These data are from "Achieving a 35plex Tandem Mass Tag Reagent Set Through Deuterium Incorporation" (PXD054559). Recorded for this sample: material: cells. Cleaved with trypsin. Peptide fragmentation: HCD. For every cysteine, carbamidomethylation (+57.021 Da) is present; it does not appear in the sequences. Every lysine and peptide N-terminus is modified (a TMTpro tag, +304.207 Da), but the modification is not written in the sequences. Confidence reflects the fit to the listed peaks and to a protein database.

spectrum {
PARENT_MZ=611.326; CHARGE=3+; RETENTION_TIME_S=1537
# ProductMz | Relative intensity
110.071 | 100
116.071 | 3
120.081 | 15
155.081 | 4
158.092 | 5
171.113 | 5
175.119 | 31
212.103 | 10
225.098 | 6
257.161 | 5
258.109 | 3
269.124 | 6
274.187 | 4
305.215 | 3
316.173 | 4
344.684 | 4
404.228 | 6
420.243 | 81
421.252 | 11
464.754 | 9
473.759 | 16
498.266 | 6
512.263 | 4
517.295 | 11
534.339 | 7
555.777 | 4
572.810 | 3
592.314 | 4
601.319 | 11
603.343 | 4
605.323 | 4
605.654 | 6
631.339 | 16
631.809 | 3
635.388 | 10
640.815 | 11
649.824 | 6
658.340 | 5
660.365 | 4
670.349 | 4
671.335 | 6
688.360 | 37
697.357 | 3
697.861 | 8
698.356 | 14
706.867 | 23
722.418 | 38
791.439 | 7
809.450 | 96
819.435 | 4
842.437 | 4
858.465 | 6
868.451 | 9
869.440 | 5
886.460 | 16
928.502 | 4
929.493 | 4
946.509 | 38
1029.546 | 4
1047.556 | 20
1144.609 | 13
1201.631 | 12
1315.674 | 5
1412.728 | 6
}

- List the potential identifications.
  DPNGPTHSSTLFVR
Estimated confidence: 99%
Other contenders: nothing close

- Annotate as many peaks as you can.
  175.119	y1
274.187	y2
421.252	y3
534.339	y4
635.388	y5
722.418	y6
809.450	y7
946.509	y8
473.759	y8²⁺
1047.556	y9
1144.609	y10
572.810	y10²⁺
1201.631	y11
601.319	y11²⁺
1315.674	y12
658.340	y12²⁺
1412.728	y13
706.867	y13²⁺
420.243	b1
517.295	b2
631.339	b3
688.360	b4
886.460	b6
512.263	b7²⁺
555.777	b8²⁺
649.824	b10²⁺
158.092	y1-NH3
257.161	y2-NH3
404.228	y3-NH3
791.439	y7-H2O
928.502	y8-H2O
464.754	y8-H2O²⁺
1029.546	y9-H2O
592.314	y11-H2O²⁺
697.861	y13-H2O²⁺
698.356	y13-NH3²⁺
670.349	b4-H2O
671.335	b4-NH3
868.451	b6-H2O
640.815	b10-H2O²⁺
697.357	b11-H2O²⁺
603.343	a3
660.365	a4
858.465	a6
605.323	prec-H2O³⁺
605.654	prec-NH3³⁺
155.081	int GP
212.103	int PN
225.098	int HS
269.124	int PNG
110.071	H immonium
120.081	F immonium
305.215	intact tag

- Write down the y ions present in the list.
  y1, y2, y3, y4, y5, y6, y7, y8, y9, y10, y11, y12 and y13.

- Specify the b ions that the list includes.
  b1, b2, b3, b4, b6, b7, b8 and b10.

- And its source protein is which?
  Telomeric repeat-binding factor 2-interacting protein 1 (TERF2IP, Q9NYB0), residues 10 to 23.